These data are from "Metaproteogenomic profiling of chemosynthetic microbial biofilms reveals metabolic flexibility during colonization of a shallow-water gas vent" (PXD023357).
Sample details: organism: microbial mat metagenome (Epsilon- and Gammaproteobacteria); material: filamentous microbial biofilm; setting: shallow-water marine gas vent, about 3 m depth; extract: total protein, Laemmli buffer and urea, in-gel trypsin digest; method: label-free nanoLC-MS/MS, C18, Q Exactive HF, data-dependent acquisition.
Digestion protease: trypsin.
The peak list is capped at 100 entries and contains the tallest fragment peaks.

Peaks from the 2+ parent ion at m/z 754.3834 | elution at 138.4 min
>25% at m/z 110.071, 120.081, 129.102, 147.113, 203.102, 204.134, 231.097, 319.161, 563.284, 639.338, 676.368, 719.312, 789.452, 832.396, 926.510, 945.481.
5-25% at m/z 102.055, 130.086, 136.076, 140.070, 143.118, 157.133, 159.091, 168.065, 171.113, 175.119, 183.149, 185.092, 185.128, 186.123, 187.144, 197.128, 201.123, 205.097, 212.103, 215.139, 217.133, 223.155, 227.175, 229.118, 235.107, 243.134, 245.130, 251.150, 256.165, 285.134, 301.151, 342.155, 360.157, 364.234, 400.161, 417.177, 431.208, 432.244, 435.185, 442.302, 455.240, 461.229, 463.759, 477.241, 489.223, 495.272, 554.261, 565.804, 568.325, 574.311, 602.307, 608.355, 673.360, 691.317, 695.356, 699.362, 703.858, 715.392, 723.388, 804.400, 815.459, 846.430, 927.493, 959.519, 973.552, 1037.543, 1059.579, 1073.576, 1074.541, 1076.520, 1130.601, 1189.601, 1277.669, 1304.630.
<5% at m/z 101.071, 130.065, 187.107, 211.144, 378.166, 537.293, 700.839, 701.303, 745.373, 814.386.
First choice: TQ(deam)FGFHLIMLDGK - near certain, 99%
Mods: deamidation on Q2 | Matched intensity: 72% | Cleavages seen: 12 of 12 | Residues whose order the peaks leave open: none
Marked peaks: 204.134 y2, 231.097 b2, 203.102 a2, 129.102 y1-H2O, 120.081 imm. F, 110.071 imm. H, 639.338 y11++, 319.161 y3, 563.284 y5, 926.510 y8, 832.396 b7, 676.368 y6, 789.452 y7, 945.481 b8, 147.113 y1, 719.312 b6, 1130.601 y10, 1277.669 y11, 1076.520 b9, 432.244 y4, 186.123 y2-H2O, 130.086 y1-NH3, 1304.630 b11, 251.150 int HL, 691.317 a6, 463.759 y8++, 804.400 a7, 455.240 int GFHL, 565.804 y10++, 342.155 int GFH, 1073.576 y9, 223.155 int HL-CO, 245.130 int IM, 435.185 b4, 489.223 int FGFH, 360.157 b6++, 285.134 int FH, 227.175 int LI, 495.272 int HLIM, 417.177 b4-H2O, 201.123 int LD-CO, 205.097 int FG, 229.118 int LD, 301.151 y3-H2O, 703.858 y12++, 364.234 int HLI, 1189.601 b10, 378.166 b3, 701.303 b6-H2O, 745.373 parent-H2O++, 537.293 y9++, 187.107 y2-NH3, 814.386 b7-H2O